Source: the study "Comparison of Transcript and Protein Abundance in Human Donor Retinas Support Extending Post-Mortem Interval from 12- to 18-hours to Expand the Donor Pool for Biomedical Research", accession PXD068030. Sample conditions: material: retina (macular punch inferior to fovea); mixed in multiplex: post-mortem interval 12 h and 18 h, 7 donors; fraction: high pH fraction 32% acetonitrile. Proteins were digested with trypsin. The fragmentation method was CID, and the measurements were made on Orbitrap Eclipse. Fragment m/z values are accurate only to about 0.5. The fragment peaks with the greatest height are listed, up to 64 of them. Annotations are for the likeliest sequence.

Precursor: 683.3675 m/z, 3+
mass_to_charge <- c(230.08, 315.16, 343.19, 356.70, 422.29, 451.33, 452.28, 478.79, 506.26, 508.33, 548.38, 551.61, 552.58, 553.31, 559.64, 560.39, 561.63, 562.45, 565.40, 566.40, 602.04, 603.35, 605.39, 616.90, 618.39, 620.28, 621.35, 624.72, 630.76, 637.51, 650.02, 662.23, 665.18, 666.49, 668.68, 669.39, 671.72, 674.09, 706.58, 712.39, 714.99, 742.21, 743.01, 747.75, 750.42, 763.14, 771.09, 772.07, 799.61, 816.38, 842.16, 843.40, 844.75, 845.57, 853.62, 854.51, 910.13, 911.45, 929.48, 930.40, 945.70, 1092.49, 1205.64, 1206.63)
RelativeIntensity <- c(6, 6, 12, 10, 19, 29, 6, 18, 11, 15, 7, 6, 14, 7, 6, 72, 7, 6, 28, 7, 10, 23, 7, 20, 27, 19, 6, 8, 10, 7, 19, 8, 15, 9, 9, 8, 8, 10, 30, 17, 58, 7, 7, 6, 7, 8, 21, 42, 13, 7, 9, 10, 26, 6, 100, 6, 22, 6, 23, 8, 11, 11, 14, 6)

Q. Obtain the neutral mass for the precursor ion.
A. 2047.081 Da, obtained as 3 × (m/z − 1.00728).

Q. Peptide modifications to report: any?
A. Yes, the peptide bears oxidation on M13 and a TMTpro tag on K15.

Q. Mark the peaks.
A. 230.08 -> b3, 315.16 -> a4, 343.19 -> b4, 356.70 -> y3^2, 422.29 -> y4^2, 451.33 -> y1, 452.28 -> y1 13C, 478.79 -> y5^2, 506.26 -> b5, 548.38 -> y2-17, 560.39 -> y6^2, 565.40 -> y2, 566.40 -> y2 13C, 603.35 -> b11^2 or b6-17, 616.90 -> y7^2, 620.28 -> b6, 621.35 -> b6 13C, 666.49 -> y8^2, 712.39 -> y3, 714.99 -> y9^2, 772.07 -> y10^2, 799.61 -> b14^2, 816.38 -> b8, 843.40 -> y4, 853.62 -> y11^2, 910.13 -> y12^2, 911.45 -> b9-18, 929.48 -> b9, 930.40 -> b9 13C, 945.70 -> y13^2, 1092.49 -> b10, 1205.64 -> b11, 1206.63 -> b11 13C

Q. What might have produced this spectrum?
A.
1. SAAIYNPVIYIMM(+15.99)NK(+304.21) - firm

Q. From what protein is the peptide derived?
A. Rhodopsin (RHO, P08100), residues 297 to 311.